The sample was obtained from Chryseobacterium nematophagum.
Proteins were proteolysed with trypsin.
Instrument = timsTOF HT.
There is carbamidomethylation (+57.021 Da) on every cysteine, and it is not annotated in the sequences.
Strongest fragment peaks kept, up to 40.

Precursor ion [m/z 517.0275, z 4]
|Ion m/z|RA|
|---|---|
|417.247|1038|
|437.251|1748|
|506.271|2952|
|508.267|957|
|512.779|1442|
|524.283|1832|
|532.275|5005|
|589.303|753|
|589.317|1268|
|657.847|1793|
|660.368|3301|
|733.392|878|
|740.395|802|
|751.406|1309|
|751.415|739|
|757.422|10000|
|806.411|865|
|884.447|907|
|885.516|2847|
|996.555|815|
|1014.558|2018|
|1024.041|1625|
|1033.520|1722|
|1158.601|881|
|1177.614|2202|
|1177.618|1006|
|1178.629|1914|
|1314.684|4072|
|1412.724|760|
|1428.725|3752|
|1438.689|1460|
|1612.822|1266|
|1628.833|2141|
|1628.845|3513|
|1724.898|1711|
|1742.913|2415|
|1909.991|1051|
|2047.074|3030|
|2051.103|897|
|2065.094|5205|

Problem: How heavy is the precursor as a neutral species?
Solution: That works out to 2064.081 Da: (m/z − 1.00728) × 4.

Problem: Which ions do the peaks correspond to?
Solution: 417.247: y3, 437.251: b4, 506.271: b5-H2O, 524.283: b5, 532.275: y4, 589.317: y9 2+, 657.847: y10 2+, 660.368: y5, 733.392: b7-H2O, 740.395: y6-NH3, 751.406: b7, 757.422: y6, 806.411: y13-NH3 2+, 885.516: y7, 996.555: y8-H2O, 1014.558: y8, 1033.520: b9-H2O, 1177.618: y9, 1314.684: y10, 1428.725: y11, 1628.833: y13, 1724.898: y14-NH3, 2065.094: parent

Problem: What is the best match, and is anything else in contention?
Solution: HSVISLNHYEKPKDELR
Confidence: 99%
Also possible: none found

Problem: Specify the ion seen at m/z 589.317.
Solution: The peak at m/z 589.317 comes from y9 2+, that is, the last 9 residues (YEKPKDELR), charge 2+.

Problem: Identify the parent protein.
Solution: Fe-S-binding domain-containing protein (D1632_05255, A0A3M7LC55), residues 300 to 316; it is shared, with other genes numbering 1.